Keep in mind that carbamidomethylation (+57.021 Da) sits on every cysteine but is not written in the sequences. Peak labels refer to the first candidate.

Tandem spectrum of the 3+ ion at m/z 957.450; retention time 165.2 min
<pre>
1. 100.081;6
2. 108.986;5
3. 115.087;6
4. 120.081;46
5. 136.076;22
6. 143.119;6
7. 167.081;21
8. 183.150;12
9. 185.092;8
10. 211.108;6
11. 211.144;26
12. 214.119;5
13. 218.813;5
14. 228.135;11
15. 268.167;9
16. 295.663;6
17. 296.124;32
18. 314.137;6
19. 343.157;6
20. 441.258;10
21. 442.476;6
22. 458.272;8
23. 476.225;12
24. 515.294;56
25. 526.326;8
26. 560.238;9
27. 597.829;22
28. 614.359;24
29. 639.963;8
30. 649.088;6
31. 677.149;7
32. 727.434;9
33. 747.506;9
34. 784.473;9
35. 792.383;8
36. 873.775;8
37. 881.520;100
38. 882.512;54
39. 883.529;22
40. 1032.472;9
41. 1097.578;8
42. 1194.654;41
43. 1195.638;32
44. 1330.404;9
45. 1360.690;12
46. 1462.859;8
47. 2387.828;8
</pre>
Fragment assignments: 458.27 y4 | 515.29 y5 +G | 614.36 y6 +V | 727.43 y7 +L | 784.47 y8 +G | 881.52 y9 +P | 441.26 y9^2 | 1097.58 y11 +SE | 1194.65 y12 +P | 597.83 y12^2 | 1032.47 y19-H2O^2 | 167.08 int PS-H2O | 185.09 int PS | 268.17 int PGL | 296.12 int PSE-H2O | 314.14 int PSE | 120.08 immonium F | 136.08 immonium Y
ID: NPSETYPAFCTTCFPSEPGLVGPSVR [90%]
Mods: only the fixed ones
Chemical formula: C126H188N32O41S2
Theoretical neutral mass: 2869.3051 Da
Intensity explained: 58%
Cleavages seen: 8 of 25
Protein match: Methionine--tRNA ligase, mitochondrial (MARS2, Q96GW9)
Protein positions: 416-441
Taxon: Homo sapiens
Neutral mass: 2869.328 Da
Residues whose order the peaks leave open: N1-F14, S16-E17, P23-R26

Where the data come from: Sample: Homo sapiens. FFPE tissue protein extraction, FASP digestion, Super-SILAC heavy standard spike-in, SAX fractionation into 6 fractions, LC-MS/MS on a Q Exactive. Recorded for this sample: material: prostate tissue, FFPE radical prostatectomy; method: Super-SILAC spike-in standard, Q Exactive; extract: whole cell protein extract, FASP digest, SAX fractionation. Fragmentation = HCD.